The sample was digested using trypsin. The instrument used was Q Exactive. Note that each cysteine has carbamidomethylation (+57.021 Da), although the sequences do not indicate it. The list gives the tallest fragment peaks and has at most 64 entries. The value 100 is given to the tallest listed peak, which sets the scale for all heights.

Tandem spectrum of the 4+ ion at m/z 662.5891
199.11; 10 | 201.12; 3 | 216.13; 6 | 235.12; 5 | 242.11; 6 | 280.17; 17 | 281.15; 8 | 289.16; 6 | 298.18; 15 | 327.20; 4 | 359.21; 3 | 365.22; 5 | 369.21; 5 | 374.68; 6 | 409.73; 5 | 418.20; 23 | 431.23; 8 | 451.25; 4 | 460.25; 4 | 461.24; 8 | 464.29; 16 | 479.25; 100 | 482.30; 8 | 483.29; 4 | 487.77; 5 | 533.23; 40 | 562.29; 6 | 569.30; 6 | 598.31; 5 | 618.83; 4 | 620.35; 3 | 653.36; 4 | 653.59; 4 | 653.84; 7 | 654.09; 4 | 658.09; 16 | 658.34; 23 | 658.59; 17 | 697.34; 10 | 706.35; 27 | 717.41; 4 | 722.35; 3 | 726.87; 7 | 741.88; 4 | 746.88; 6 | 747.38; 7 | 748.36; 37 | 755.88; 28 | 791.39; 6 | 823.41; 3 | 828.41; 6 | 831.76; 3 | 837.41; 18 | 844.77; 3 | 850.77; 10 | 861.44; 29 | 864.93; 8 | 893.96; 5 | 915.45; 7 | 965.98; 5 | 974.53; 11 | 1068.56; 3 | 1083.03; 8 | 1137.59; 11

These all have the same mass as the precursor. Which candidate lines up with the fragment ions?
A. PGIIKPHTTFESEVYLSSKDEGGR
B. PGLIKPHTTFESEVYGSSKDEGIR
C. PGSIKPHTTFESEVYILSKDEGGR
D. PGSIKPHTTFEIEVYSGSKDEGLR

C

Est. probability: 0.99
Labelled peaks:
* 201.12 = int. SI
* 216.13 = int. SK
* 235.12 = int. PH
* 242.11 = b3+
* 289.16 = y3+
* 359.21 = b7++
* 374.68 = y7++
* 409.73 = b8++
* 418.20 = y4+
* 431.23 = y8++
* 451.25 = b9-H2O++
* 460.25 = b9++
* 479.25 = y9-NH3++
* 483.29 = b5+
* 487.77 = y9++
* 533.23 = y5+
* 569.30 = y10++
* 598.31 = b11++
* 618.83 = y11++
* 658.09 = prec-H2O++++
* 658.34 = prec-NH3++++
* 658.59 = prec-NH3++++ isotope
* 697.34 = b13-H2O++
* 706.35 = b13++
* 717.41 = b7+
* 722.35 = y19+++
* 726.87 = y13++
* 746.88 = b14-H2O++
* 747.38 = b14-H2O++ isotope
* 748.36 = y7+
* 755.88 = b14++
* 791.39 = y14++
* 828.41 = b15-H2O++
* 831.76 = y22+++
* 837.41 = b15++
* 850.77 = y23+++
* 861.44 = y8+
* 864.93 = y15++
* 893.96 = b16++
* 915.45 = y16++
* 965.98 = y17++
* 974.53 = y9+
* 1083.03 = y19++
* 1137.59 = y10+